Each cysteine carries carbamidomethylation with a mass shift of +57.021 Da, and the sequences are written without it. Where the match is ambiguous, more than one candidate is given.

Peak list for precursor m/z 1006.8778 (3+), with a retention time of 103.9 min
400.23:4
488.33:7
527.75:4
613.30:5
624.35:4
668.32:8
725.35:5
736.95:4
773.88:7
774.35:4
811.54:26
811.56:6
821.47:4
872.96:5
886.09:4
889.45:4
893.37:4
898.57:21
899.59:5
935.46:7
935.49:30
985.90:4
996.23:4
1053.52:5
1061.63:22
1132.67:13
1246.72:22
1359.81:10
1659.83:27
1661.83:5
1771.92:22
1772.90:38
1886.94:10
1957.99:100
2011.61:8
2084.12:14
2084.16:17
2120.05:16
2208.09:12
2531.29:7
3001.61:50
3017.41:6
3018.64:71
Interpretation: APVDGEVGPIPAEQGELINAYSPLLTLVR (confidence 90%)
Modified residues: none; Theoretical neutral mass: 3017.6074 Da; Error: +1.4 ppm; Intensity explained: 70%; Bond coverage: 11 of 28; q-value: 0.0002; Measured neutral mass: 3017.612 Da; Order not fixed by the main ion series: A1-V7, P9-I10, P11-E16, P23-L25, T26-R29
Peak annotations: 488.33 [y4] | 811.54 [y7 +PLL] | 898.57 [y8 +S] | 1061.63 [y9 +Y] | 1132.67 [y10 +A] | 1246.72 [y11 +N] | 1359.81 [y12 +I] | 736.95 [y13^2 +L] | 2084.12 [y19] | 668.32 [b7] | 725.35 [b8 +G] | 935.49 [b10 +PI] | 1659.83 [b17] | 1772.90 [b18 +I] | 1886.94 [b19 +N] | 1957.99 [b20 +A] | 2208.09 [b22 +YS] | 2531.29 [b25 +PLL] | 821.47 [y15-NH3^2] | 3018.64 [parent]

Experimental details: The digesting enzyme was trypsin. Instrument of acquisition: timsTOF HT.